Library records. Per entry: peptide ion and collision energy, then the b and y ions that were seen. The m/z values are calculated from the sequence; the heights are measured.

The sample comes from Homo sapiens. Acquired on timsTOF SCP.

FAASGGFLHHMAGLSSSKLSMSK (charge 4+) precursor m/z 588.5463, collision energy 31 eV
219.113[761] [b2]
234.145[399] [y2]
290.150[242] [b3]
347.202[203] [y6(2+)]
365.185[255] [y3]
377.182[72] [b4]
390.718[284] [y7(2+)]
434.203[451] [b5]
434.234[526] [y8(2+)]
444.722[147] [b9(2+)]
452.217[830] [y4]
477.750[337] [y9(2+)]
491.225[242] [b6]
534.292[203] [y10(2+)]
562.803[248] [y11(2+)]
565.301[709] [y5]
598.321[271] [y12(2+)]
638.293[190] [b7]
642.801[196] [b13(2+)]
663.841[441] [y13(2+)]
693.396[343] [y6]
699.343[160] [b14(2+)]
732.371[1000] [y14(2+)]
742.859[105] [b15(2+)]
780.428[356] [y7]
800.900[307] [y15(2+)]
857.442[271] [y16(2+)]
867.460[428] [y8]
888.436[157] [b9]
930.977[82] [y17(2+)]
954.492[778] [y9]
959.487[274] [y18(2+)]
987.998[320] [y19(2+)]
993.996[219] [b20(2+)]
1031.514[101] [y20(2+)]
1067.577[72] [y10]
1124.598[144] [y11]
1195.635[294] [y12]
1326.676[33] [y13]

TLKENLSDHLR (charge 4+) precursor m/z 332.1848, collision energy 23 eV
288.203[944] [y2]
425.262[1000] [y3]
540.289[678] [y4]
627.321[511] [y5]
740.405[467] [y6]
983.490[544] [y8]

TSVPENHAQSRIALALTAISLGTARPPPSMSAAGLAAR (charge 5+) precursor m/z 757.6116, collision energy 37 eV
288.155[760] [b3]
317.193[350] [y3]
424.226[530] [y9(2+)]
430.277[310] [y4]
487.299[850] [y5]
514.251[280] [b5]
558.336[740] [y6]
604.294[570] [b11(2+)]
613.322[950] [y13(2+)]
629.373[470] [y7]
660.836[550] [b12(2+)]
691.372[240] [y14(2+)]
716.405[1000] [y8]
726.891[590] [y15(2+)]
752.897[530] [b14(2+)]
777.414[720] [y16(2+)]
788.416[690] [b15(2+)]
805.925[610] [y17(2+)]
836.390[400] [b8]
844.958[620] [b16(2+)]
862.467[590] [y18(2+)]
895.481[910] [b17(2+)]
905.983[660] [y19(2+)]
934.477[540] [y10]
962.525[930] [y20(2+)]
1280.204[480] [b25(2+)]

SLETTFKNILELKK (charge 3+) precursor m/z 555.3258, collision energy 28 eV
275.208[422] [y2]
330.166[467] [b3]
388.292[600] [y3]
429.276[855] [y7(2+)]
517.334[467] [y4]
617.382[1000] [y10(2+)]
630.419[444] [y5]
667.906[822] [y11(2+)]
732.427[967] [y12(2+)]
743.503[200] [y6]
788.969[678] [y13(2+)]
857.545[433] [y7]

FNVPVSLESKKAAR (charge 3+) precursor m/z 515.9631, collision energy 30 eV
246.156[295] [y2]
262.119[881] [b2]
317.193[318] [y3]
330.711[364] [y6(2+)]
361.187[483] [b3]
395.233[693] [y7(2+)]
445.288[449] [y4]
451.775[614] [y8(2+)]
458.240[85] [b4]
495.291[449] [y9(2+)]
544.825[307] [y10(2+)]
557.308[188] [b5]
573.383[347] [y5]
593.351[1000] [y11(2+)]
642.885[301] [y12(2+)]
660.415[369] [y6]
789.458[318] [y7]
902.542[216] [y8]
989.574[199] [y9]
1088.642[222] [y10]
1185.695[136] [y11]

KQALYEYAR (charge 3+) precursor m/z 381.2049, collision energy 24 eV
246.156[1000] [y2]
257.161[683] [b2]
328.198[780] [b3]
409.219[695] [y3]
441.282[695] [b4]
538.262[683] [y4]
604.345[695] [b5]
701.325[768] [y5]
733.388[122] [b6]

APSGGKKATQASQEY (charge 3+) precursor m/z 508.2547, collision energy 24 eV
311.124[703] [y2]
463.756[604] [b10(2+)]
498.267[640] [b6]
542.791[567] [b12(2+)]
606.820[865] [b13(2+)]
634.318[549] [y12(2+)]
671.341[1000] [b14(2+)]
697.399[81] [b8]
926.505[261] [b10]
997.543[198] [b11]

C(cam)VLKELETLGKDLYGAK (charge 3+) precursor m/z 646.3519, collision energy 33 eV
218.150[593] [y2]
260.106[287] [b2]
275.171[546] [y3]
373.190[694] [b3]
397.724[444] [y7(2+)]
426.235[815] [y8(2+)]
436.731[1000] [b7(2+)]
438.235[500] [y4]
482.777[472] [y9(2+)]
487.255[491] [b8(2+)]
533.301[361] [y10(2+)]
551.319[741] [y5]
630.328[333] [b5]
654.364[509] [y12(2+)]
666.346[778] [y6]
693.869[500] [b12(2+)]
718.885[519] [y13(2+)]
743.412[435] [b6]
750.411[528] [b13(2+)]
782.933[407] [y14(2+)]
794.441[102] [y7]
839.475[611] [y15(2+)]
851.462[935] [y8]
872.455[806] [b7]
964.546[83] [y9]
1307.721[194] [y12]